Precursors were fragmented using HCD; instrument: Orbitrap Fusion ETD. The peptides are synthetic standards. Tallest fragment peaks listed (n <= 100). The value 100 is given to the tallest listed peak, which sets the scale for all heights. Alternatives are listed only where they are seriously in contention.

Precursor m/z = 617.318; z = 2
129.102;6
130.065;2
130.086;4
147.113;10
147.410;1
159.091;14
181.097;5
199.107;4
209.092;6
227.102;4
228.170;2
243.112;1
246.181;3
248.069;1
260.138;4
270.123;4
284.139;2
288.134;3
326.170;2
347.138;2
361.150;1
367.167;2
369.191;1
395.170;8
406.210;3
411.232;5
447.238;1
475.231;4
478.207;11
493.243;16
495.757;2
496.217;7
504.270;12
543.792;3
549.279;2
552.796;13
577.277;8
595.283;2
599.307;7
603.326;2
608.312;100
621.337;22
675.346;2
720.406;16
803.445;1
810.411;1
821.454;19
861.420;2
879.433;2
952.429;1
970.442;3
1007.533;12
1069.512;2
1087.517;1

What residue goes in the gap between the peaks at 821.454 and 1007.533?
Taking the difference yields 186.079, in agreement with tryptophan (W), residue mass 186.079.

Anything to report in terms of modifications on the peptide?
Yes. Reportable: carbamidomethylation on C8.

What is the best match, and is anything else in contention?
EPWTVKSC[Carbamidomethyl]VK
ID confidence: 99%

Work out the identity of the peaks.
y1-H2O 129.102, y1-NH3 130.086, y1 147.113, immonium W 159.091, a2 199.107, b2-H2O 209.092, b2 227.102, y2-H2O 228.170, y2 246.181, internal SC[Carbamidomethyl] 248.069, internal WT-CO 260.138, internal WT-H2O 270.123, internal PW 284.139, internal WT 288.134, internal SC[Carbamidomethyl]V 347.138, b3-H2O 395.170, y3 406.210, y7^2 411.232, y4-H2O 475.231, y4 493.243, y8-NH3^2 495.757, b4-H2O 496.217, y8^2 504.270, y9-H2O^2 543.792, y9^2 552.796, b5-H2O 595.283, y5-H2O 603.326, precursor-H2O^2 608.312, y5 621.337, y6 720.406, y7-H2O 803.445, b7-H2O 810.411, y7 821.454, b8-H2O 970.442, y8 1007.533, b9-H2O 1069.512, b9 1087.517

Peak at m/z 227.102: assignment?
m/z 227.102 is identified as b2, representing the first 2 residues (EP), charge 1+.

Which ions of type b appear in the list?
b2 and b9.

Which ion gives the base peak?
mz=608.312; ion=precursor-H2O^2; description=the whole peptide after loss of water

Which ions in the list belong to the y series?
y1, y2, y3, y4, y5, y6, y7, y8 and y9.